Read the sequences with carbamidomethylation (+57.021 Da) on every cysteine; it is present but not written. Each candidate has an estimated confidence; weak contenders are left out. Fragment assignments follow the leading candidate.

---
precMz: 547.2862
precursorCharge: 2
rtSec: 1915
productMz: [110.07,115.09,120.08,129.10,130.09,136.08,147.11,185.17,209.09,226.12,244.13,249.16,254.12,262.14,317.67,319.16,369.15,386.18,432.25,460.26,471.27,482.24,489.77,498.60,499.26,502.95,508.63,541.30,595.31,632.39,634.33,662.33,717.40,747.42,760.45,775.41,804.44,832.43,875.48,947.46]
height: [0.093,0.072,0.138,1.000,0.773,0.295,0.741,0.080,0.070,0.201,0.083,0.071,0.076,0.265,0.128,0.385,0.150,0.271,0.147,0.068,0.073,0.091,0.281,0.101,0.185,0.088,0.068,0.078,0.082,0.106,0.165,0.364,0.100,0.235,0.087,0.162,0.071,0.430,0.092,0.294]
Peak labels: y1-H2O at 129.10, y1-NH3 at 130.09, y1 at 147.11, b7 at 832.43, y3 at 319.16, b5 at 662.33, imm(Y) at 136.08, b8 at 947.46, y8(2+) at 489.77, b3 at 386.18, y2 at 262.14, a6 at 747.42, b4 at 499.26, a5 at 634.33, b6 at 775.41, b3-NH3 at 369.15, y4 at 432.25, b4-NH3 at 482.24, y2-H2O at 244.13, y5 at 595.31, a4 at 471.27, a7 at 804.44
Plausible peptides:
1. DNRLYLGDK (high, 99%)
Modified residues: none | Formula: C47H76N14O16 | Precursor mass error: +1.3 ppm | Bonds covered: 7 of 8 | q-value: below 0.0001 | Observed mass: 1092.558 Da | Order taken from the database: N2-R3

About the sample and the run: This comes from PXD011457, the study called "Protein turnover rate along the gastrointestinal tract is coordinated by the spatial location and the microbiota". The sample was taken from Mus musculus. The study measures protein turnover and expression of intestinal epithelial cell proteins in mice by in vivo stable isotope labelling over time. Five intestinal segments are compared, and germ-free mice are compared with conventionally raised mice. Experimental condition: fraction: SAX fraction pH 11. Proteins were digested with trypsin. Fragmented using HCD.